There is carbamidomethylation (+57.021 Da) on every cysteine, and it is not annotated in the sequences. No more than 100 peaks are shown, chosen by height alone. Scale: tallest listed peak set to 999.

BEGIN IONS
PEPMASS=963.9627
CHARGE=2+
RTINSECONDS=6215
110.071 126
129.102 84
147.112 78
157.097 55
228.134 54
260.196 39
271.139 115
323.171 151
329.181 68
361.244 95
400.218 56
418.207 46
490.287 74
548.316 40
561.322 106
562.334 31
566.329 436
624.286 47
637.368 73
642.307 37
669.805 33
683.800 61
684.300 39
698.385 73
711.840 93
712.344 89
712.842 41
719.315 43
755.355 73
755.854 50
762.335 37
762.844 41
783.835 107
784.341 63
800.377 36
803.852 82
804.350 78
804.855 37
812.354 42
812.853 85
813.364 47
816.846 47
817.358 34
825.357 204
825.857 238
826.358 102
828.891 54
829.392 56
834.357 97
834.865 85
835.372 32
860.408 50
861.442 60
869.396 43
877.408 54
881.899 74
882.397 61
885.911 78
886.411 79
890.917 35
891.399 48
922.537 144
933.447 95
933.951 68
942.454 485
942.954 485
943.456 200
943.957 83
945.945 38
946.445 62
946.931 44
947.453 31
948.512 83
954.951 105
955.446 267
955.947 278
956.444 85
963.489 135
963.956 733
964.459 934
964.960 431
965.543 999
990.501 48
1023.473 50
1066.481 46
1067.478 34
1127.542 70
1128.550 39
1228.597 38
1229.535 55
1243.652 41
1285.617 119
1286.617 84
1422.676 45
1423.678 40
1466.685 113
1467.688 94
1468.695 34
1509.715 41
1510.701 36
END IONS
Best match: (carb)-LNFSHGTHEYHAETIK
Match probability: 99%
Also possible: -
Modifications: carbamylation on the N-terminus
Formula: C85H123N25O27
Observed mass: 1925.911 Da
Ion assignments: immonium H at 110.07, a1 at 129.10, y1 at 147.11, b1 at 157.10, y2 at 260.20, b2 at 271.14, y3 at 361.24, b3 at 418.21, y4 at 490.29, y5 at 561.32, b5-H2O at 624.29, b5 at 642.31, b11²⁺ at 683.80, b11²⁺+i at 684.30, y6 at 698.39, y12²⁺ at 711.84, y12²⁺+i at 712.34, y12²⁺+2i at 712.84, b12²⁺ at 719.32, y13²⁺ at 755.36, y13²⁺+i at 755.85, b13²⁺ at 783.84, b13²⁺+i at 784.34, b7 at 800.38, b14-H2O²⁺ at 825.36, b14-NH3²⁺ at 825.86, b14-NH3²⁺+i at 826.36, y14²⁺ at 828.89, y14²⁺+i at 829.39, b14²⁺ at 834.36, b14²⁺+i at 834.87, b14²⁺+2i at 835.37, y7 at 861.44, y15-NH3²⁺ at 877.41, b15-H2O²⁺ at 881.90, b15-H2O²⁺+i at 882.40, y15²⁺ at 885.91, y15²⁺+i at 886.41, b15²⁺ at 890.92, precursor-H2O²⁺ at 954.95, precursor-NH3²⁺ at 955.45, precursor-NH3²⁺+i at 955.95, precursor-NH3²⁺+2i at 956.44, precursor²⁺ at 963.96, precursor²⁺+i at 964.46, precursor²⁺+2i at 964.96, y8 at 990.50, b9 at 1066.48, b9+i at 1067.48, y9 at 1127.54, y9+i at 1128.55, y10 at 1228.60, b10 at 1229.54, y11 at 1285.62, y11+i at 1286.62, y12 at 1422.68, y12+i at 1423.68, y13 at 1509.72

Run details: Organism of origin: Homo sapiens. Sample details: material: cell line; strain: SNU119. The sample was digested using trypsin. Fragmentation type: HCD.